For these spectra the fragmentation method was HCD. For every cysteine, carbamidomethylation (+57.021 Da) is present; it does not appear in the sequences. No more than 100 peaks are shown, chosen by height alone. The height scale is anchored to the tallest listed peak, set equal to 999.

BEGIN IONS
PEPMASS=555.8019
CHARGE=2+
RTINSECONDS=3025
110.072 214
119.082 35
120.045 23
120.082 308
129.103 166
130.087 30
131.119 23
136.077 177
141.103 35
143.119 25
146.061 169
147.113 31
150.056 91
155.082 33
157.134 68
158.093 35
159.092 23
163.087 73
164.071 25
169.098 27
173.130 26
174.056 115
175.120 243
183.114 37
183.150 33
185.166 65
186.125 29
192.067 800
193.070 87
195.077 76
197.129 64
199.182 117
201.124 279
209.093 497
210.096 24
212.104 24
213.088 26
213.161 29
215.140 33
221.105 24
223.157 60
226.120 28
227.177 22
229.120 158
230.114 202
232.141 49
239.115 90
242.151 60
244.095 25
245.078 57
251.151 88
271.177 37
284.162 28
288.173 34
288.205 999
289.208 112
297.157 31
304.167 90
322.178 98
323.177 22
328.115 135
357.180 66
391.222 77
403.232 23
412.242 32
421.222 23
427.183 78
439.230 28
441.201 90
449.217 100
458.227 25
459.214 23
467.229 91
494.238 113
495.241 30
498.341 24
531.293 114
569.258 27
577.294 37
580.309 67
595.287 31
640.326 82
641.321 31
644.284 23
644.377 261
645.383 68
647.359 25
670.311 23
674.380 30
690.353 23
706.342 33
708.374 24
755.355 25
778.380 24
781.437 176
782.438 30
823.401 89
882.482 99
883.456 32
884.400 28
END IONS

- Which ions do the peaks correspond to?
  288.205 (y2), 201.124 (a2), 644.377 (y5), 175.120 (y1), 110.072 (immonium H), 781.437 (y6), 229.120 (b2), 531.293 (y4), 494.238 (internal HLQD), 289.208 (y2 13C), 449.217 (b4-H2O), 882.482 (y7), 467.229 (b4), 823.401 (b7), 391.222 (y6++), 645.383 (y5 13C), 580.309 (b5), 357.180 (internal LQD), 271.177 (y2-NH3), 158.093 (y1-NH3), 495.241 (internal HLQD 13C), 782.438 (y6 13C), 439.230 (a4), 708.374 (b6), 403.232 (y3)

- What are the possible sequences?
  DLTHLQDLR (99%)

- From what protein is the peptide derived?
  Uncharacterized protein KIAA2013 (KIAA2013, Q8IYS2), residues 560 to 568.